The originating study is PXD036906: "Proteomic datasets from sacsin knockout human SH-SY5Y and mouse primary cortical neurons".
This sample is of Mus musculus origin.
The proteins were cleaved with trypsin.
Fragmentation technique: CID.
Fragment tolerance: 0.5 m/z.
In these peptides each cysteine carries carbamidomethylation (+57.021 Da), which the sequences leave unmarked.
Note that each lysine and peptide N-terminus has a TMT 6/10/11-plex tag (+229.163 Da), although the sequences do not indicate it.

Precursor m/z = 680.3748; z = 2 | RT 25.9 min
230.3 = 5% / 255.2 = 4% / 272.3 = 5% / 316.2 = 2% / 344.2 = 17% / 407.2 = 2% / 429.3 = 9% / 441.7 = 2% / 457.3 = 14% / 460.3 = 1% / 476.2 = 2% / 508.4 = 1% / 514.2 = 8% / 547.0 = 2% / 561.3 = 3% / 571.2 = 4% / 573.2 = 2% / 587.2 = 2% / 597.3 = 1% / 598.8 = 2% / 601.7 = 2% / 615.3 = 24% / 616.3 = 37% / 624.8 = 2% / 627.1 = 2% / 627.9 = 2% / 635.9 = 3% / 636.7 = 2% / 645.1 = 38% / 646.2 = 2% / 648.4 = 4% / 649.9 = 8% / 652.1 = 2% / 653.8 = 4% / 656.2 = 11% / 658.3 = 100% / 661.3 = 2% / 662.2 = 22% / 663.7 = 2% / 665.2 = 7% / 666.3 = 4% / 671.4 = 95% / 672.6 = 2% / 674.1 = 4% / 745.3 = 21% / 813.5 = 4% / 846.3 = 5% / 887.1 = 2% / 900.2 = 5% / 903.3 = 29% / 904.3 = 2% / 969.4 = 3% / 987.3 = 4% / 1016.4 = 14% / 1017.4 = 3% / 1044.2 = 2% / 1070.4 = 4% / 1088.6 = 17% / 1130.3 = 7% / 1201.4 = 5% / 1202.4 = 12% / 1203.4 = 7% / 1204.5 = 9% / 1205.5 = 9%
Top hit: NLGTPTSSTPR - confident, 99%
PTMs: only the fixed ones
Elemental formula: C54[13C]4H99N16[15N]O20
Precursor error: -0.5 ppm
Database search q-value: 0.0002
Precursor neutral mass: 1358.735 Da
Order not shown by the fragments: P10-R11
Marked peaks:
272.3 → y(2)
316.2 → a(1)
344.2 → b(1)
429.3 → a(2)
457.3 → b(2)
514.2 → b(3)
547.0 → y(5)
587.2 → a(4)
615.3 → b(4)
648.4 → y(6)
671.4 → parent-H2O 2+
745.3 → y(7)
813.5 → b(6)
846.3 → y(8)
900.2 → b(7)
903.3 → y(9)
904.3 → y(9) 13C
969.4 → b(8)-H2O
987.3 → b(8)
1016.4 → y(10)
1017.4 → y(10) 13C
1070.4 → b(9)-H2O
1088.6 → b(9)